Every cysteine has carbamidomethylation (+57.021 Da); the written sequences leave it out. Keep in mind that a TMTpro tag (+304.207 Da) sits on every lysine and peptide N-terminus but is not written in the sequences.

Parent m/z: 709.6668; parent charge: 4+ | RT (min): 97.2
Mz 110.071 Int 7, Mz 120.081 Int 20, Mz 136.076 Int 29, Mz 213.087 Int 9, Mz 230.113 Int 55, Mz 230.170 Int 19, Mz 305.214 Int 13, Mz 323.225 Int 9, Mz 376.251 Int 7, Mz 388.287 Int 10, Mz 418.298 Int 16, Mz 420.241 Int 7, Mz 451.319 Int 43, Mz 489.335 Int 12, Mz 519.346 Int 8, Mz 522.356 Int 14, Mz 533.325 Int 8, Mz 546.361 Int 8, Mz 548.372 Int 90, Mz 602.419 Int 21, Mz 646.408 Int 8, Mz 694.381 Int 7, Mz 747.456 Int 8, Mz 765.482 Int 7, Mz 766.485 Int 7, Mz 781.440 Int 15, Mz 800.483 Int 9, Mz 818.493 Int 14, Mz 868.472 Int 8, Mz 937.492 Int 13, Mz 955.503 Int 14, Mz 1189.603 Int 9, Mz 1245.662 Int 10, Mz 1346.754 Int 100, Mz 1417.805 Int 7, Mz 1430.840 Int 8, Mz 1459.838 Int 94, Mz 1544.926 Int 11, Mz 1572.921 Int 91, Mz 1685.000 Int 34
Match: KLHDEDLLLVEGMSVPK 85%
Mods: only the fixed ones
Mass error: -0.6 ppm
Protein: Bifunctional UDP-N-acetylglucosamine 2-epimerase/N-acetylmannosamine kinase (Gne, Q91WG8)
Protein positions: 602-618
Species: Mus musculus
Observed mass: 2834.638 Da
Residues whose order the peaks leave open: K1-D6, L9-V15
Annotation:
m/z 451.319: y1+
m/z 548.372: y2+
m/z 1346.754: b6+
m/z 1459.838: b7+
m/z 1572.921: b8+
m/z 1544.926: a8+
m/z 110.071: immonium H
m/z 305.214: cleaved tag

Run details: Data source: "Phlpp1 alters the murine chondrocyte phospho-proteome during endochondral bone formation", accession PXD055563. The origin of the sample is Mus musculus. The study asks whether the phosphatases Phlpp1 and Phlpp2 regulate endochondral ossification and how their loss changes chondrocyte signaling. Chondrocytes from wild type, Phlpp1-/-, Phlpp2-/- and Phlpp1/2 double knockout mice were profiled by TMTpro-multiplexed total and phospho-proteomics, alongside transcriptomics. The protein sample was treated with trypsin for digestion. Instrument = Orbitrap Fusion Lumos.